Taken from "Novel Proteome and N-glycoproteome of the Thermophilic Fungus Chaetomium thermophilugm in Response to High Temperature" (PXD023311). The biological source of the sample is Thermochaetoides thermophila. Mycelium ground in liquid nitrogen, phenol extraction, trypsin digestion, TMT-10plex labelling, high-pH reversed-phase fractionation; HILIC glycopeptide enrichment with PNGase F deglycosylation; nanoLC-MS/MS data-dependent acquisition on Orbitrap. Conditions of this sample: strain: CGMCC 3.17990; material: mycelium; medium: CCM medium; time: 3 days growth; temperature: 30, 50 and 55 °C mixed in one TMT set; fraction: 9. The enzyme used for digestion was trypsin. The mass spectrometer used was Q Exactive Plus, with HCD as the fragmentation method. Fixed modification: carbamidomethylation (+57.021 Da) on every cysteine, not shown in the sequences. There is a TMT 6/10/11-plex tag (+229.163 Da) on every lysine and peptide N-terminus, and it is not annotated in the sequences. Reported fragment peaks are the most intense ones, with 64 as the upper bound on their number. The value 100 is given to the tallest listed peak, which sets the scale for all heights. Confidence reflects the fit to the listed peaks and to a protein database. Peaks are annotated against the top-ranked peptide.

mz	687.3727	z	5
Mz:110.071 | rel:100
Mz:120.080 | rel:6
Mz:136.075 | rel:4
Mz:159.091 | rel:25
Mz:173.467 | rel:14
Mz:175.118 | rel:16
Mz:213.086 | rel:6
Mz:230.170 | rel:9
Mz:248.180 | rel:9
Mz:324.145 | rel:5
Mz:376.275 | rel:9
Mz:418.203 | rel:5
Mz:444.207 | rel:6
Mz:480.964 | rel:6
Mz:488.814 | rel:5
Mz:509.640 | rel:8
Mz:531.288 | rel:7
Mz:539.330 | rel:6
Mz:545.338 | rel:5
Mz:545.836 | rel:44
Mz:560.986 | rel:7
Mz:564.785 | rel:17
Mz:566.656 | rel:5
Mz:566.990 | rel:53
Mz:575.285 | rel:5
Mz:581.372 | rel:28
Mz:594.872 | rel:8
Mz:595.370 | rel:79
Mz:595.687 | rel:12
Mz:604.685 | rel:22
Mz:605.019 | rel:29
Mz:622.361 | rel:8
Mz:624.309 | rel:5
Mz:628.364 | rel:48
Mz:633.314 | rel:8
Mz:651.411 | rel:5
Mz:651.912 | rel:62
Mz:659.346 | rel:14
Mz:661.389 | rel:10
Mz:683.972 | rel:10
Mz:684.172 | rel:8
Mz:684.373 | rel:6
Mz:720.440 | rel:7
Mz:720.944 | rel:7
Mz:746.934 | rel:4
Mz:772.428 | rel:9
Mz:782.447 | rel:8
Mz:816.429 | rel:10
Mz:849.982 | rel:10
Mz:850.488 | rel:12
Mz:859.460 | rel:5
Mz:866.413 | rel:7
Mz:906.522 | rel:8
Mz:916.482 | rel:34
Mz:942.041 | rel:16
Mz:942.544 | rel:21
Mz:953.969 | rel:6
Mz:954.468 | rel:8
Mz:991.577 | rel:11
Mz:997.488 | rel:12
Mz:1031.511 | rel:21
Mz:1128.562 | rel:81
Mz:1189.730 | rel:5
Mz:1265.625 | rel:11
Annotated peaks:
  175.118 y1
  418.203 y3
  531.288 y4
  659.346 y5
  772.428 y6
  859.460 y7
  916.482 y8
  1031.511 y9
  1128.562 y10
  564.785 y10++
  1265.625 y11
  633.314 y11++
  953.969 y17++
  997.488 y18++
  488.814 b4++
  545.836 b6++
  1189.730 b7
  595.370 b7++
  651.912 b8++
  720.440 b9++
  509.640 b10+++
  849.982 b12++
  566.990 b12+++
  906.522 b13++
  604.685 b13+++
  942.041 b14++
  628.364 b14+++
  991.577 b15++
  661.389 b15+++
  624.309 y11-H2O++
  683.972 p-NH3^5
  213.086 int PD
  324.145 int WH
  110.071 immonium H
  120.080 immonium F
  159.091 immonium W
  230.170 tag ion
  605.019 b13+++ 13C
  684.172 p-NH3^5 13C
  684.373 p-NH3^5 13C2
  720.944 b9++ 13C
  850.488 b12++ 13C
  942.544 b14++ 13C
  954.468 y17++ 13C
Possible peptides:
* KLFEGGVLHSGDLAVWHPDGSIQIQDR - 0.99
Modifications: only the fixed ones | Elemental formula: C149[13C]8H244N40[15N]2O44 | Mass error: -2.5 ppm | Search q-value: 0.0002 | Protein: Uncharacterized protein (CTHT_0070380, G0SHK7) | Taxon: Chaetomium thermophilum